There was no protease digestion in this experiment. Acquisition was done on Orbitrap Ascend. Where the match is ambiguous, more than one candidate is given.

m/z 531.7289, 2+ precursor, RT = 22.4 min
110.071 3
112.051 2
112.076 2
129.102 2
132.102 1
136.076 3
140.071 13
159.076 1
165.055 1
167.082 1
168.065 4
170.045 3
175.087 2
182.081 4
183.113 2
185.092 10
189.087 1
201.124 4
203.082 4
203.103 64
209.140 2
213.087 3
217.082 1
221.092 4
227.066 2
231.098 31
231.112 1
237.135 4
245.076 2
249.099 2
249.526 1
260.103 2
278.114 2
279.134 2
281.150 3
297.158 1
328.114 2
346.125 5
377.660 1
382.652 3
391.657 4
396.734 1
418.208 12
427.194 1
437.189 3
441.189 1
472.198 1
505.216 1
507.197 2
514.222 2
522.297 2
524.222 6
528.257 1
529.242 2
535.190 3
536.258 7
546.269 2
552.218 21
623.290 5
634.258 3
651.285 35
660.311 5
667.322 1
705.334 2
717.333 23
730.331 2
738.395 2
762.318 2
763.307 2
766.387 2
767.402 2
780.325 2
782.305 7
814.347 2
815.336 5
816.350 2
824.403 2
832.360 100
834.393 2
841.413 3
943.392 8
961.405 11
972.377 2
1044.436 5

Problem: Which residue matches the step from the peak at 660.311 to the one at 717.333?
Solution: Gap 57.022: glycine (G), residue mass 57.021.

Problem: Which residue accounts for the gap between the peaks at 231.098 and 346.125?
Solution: The gap amounts to 115.027; the matching residue is aspartate (D) at residue mass 115.027.

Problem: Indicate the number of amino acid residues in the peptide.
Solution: A total of 9 residues.

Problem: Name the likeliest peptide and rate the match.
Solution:
  TEDGNQHVY, probability 99%

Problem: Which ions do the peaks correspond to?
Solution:
immonium H	110.071
immonium Y	136.076
y1	182.081
a2	203.103
internal HV-CO	209.140
b2-H2O	213.087
internal ED-CO	217.082
internal ED-H2O	227.066
b2	231.098
internal HV	237.135
internal ED	245.076
y2	281.150
b3-H2O	328.114
b3	346.125
b7-H2O^2	382.652
b7^2	391.657
y3	418.208
internal GNQH	437.189
b8^2	441.189
y8-H2O^2	472.198
y4-H2O	528.257
y4-NH3	529.242
y4	546.269
y5	660.311
y6	717.333
b7	782.305
y7-H2O	814.347
y7-NH3	815.336
y7	832.360
y8-H2O	943.392
y8	961.405

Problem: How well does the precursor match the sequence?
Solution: m/z (calc) = 531.7280; error = +1.7 ppm.